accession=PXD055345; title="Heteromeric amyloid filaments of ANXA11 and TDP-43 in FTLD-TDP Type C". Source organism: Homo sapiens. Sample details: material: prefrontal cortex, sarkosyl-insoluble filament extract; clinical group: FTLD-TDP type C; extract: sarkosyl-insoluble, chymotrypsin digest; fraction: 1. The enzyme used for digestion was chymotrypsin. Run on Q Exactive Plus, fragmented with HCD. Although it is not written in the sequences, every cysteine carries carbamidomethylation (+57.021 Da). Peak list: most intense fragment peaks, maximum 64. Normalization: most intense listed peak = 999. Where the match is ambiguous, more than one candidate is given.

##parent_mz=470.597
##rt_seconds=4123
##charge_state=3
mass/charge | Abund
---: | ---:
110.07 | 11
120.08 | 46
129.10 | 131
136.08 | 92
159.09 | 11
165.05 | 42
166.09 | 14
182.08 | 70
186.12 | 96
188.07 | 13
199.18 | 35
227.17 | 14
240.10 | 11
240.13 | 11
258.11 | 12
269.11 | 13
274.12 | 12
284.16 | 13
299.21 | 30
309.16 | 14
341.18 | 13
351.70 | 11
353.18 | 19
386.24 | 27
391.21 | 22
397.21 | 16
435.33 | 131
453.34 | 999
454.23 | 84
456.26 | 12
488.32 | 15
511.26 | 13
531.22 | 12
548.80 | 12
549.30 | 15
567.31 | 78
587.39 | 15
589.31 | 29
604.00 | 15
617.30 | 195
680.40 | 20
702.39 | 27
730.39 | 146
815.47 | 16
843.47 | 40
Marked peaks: {"y1+ +Y": 182.08, "y2+ +S": 269.11, "y3+ +K": 397.21, "y4+ +G": 454.23, "y5+ +I": 567.31, "y5++": 284.16, "y6+ +I": 680.40, "b3+ +YRA": 391.21, "b5+ +PE": 617.30, "b5++": 309.16, "b6+ +I": 730.39, "b7+ +I": 843.47, "y5-H2O+": 549.30, "a5+": 589.31, "a6+": 702.39, "a7+": 815.47, "int IGK": 299.21, "int IGKS": 386.24, "imm. Y": 136.08}
Best hit: YRAPEIIIGKSY, 0.99
Molecular formula: C66H104N16O18 | Monoisotopic mass: 1408.7715 Da | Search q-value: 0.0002 | Taxon: Homo sapiens